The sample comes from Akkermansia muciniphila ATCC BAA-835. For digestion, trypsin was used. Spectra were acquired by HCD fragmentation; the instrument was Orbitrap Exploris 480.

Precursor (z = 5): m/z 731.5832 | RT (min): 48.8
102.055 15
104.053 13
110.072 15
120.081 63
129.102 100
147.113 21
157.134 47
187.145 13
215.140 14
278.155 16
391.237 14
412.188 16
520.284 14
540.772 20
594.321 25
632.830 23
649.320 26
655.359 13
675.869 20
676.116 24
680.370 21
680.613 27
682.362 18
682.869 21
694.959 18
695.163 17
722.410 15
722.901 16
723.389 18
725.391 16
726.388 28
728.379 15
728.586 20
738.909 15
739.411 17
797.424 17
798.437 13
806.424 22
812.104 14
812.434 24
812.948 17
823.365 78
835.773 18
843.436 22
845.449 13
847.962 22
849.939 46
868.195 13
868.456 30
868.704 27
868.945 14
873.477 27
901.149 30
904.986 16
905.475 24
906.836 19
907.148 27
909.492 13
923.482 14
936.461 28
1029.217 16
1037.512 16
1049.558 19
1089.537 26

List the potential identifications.
AIKEQLDSLEHVIFANFSHRPAITLC[Propionamide]EELMK
Probability: 90%

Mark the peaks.
129.10: y1-H2O
823.37: y6
120.08: F immonium
157.13: a2
849.94: y14++
868.46: b8-NH3
936.46: y7
649.32: y5
1089.54: y18++
812.43: b14++
632.83: b11++
806.42: y13++
847.96: b15++
147.11: y1
682.87: b12++ isotope
682.36: b12++
739.41: b13++ isotope
797.42: y20+++
904.99: b16++
412.19: y6++
1037.51: y8
278.16: y2
102.06: E immonium
738.91: b13++
110.07: H immonium
923.48: y15++
391.24: y3
215.14: int. IT
520.28: y4
104.05: M immonium
798.44: b7
187.15: int. IT-CO